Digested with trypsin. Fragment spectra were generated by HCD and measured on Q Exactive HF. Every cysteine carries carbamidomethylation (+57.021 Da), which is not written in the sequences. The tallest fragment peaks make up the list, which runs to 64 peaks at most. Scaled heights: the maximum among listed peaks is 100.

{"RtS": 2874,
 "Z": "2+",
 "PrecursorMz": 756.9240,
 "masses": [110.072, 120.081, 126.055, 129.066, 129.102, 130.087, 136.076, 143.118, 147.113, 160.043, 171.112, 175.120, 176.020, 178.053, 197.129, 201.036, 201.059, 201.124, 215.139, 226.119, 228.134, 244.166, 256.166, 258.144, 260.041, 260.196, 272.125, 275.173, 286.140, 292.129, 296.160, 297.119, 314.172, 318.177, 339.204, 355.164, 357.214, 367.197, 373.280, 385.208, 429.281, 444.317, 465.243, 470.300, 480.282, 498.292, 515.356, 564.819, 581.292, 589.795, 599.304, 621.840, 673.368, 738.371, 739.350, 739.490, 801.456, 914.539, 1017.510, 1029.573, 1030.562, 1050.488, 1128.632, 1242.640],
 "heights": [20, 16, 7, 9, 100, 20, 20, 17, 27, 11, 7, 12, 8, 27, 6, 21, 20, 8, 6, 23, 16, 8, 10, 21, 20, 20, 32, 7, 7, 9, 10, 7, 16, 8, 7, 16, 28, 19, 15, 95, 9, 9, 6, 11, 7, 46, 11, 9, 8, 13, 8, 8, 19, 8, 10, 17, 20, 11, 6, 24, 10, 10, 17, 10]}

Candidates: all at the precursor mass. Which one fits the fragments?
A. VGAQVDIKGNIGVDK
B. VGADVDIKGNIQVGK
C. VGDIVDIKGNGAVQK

C; VGDIVDIKGNGAVQK. Matched b and y ion counts: 2 for A, 2 for B and 11 for C.

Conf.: almost certain, 99%
Peak identities: 129.066 (int. GA), 129.102 (a2), 130.087 (y1-NH3), 143.118 (int. AV-CO), 147.113 (y1), 171.112 (int. AV), 228.134 (int. VQ), 258.144 (y2-NH3), 272.125 (b3), 275.173 (y2), 286.140 (int. GDI), 357.214 (y3-NH3), 367.197 (b4-H2O), 385.208 (b4), 564.819 (y11++), 581.292 (b6-H2O), 599.304 (b6), 673.368 (y7), 801.456 (y8), 914.539 (y9), 1029.573 (y10), 1128.632 (y11)